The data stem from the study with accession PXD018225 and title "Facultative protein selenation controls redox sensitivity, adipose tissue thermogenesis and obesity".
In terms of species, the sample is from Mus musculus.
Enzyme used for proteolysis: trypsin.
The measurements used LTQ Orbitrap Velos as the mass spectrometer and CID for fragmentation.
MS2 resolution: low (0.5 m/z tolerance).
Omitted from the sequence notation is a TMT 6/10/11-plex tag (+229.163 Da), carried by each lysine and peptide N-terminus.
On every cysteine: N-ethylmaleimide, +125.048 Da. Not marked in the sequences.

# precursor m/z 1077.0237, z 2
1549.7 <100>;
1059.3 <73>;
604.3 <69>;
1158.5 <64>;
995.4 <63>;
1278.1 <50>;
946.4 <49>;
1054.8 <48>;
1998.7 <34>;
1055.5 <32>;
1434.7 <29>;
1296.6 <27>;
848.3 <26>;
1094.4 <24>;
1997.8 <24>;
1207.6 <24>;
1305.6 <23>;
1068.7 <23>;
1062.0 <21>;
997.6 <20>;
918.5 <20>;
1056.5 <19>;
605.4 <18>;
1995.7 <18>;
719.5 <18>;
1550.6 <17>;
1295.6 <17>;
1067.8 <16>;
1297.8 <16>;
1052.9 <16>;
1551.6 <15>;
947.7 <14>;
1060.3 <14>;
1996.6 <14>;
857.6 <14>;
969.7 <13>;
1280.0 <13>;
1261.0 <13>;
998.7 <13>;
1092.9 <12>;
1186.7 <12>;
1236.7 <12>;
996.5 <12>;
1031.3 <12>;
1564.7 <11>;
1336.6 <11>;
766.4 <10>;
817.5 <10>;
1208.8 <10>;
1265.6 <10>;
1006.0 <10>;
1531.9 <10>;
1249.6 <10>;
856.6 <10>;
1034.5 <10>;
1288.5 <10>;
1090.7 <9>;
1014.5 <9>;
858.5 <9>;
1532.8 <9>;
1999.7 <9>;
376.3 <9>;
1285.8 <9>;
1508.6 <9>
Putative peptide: GSNTCELVFEDCK
Chance of being right: 99%
Modifications: only the fixed ones; Chemical formula: C87[13C]8H147N19[15N]2O31S2; Calculated monoisotopic mass: 2152.0222 Da; Precursor mass error: +4.9 ppm; Share of listed intensity explained: 50%; Precursor neutral mass: 2152.033 Da; Order taken from the database: G1-T4
Fragment annotation:
  376.3 y1
  604.3 y2
  605.4 y2 iso1
  719.5 y3
  817.5 b5
  848.3 y4
  946.4 b6
  995.4 y5
  996.5 y5 iso1
  1059.3 b7
  1060.3 b7 iso1
  1067.8 parent-H2O^2
  1094.4 y6
  1158.5 b8
  1207.6 y7
  1288.5 b9-NH3
  1305.6 b9
  1336.6 y8
  1434.7 b10
  1549.7 b11
  1550.6 b11 iso1
  1564.7 y9